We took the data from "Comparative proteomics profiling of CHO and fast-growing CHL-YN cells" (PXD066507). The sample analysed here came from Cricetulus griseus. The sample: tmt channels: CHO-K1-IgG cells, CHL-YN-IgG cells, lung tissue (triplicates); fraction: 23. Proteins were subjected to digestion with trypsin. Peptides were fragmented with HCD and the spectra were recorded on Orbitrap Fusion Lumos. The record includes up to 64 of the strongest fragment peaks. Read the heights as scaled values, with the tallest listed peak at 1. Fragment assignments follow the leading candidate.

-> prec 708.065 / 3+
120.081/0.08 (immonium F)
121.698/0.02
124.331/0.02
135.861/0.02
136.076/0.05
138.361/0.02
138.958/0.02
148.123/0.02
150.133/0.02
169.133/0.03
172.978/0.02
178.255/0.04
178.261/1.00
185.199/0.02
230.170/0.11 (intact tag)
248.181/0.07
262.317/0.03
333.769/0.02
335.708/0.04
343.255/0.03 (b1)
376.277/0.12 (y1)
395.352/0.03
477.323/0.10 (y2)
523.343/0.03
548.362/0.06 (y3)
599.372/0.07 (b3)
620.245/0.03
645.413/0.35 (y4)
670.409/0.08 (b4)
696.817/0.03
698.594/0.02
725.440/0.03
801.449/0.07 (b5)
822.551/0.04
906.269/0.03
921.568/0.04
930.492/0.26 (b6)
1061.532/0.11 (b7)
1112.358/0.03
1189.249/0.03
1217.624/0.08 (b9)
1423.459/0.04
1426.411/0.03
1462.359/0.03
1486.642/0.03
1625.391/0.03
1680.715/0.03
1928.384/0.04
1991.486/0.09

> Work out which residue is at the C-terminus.
Residue: lysine (K).

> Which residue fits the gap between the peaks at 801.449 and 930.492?
Gap 129.043: glutamate (E), residue mass 129.043.

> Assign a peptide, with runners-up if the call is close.
[TMT6plex]-LQQAMEMVGFLPATK[TMT6plex], secure

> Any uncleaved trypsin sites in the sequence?
No site was missed.

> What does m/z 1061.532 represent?
The ion b7 gives the peak at m/z 1061.532; it corresponds to the first 7 residues (LQQAMEM), charge 1+.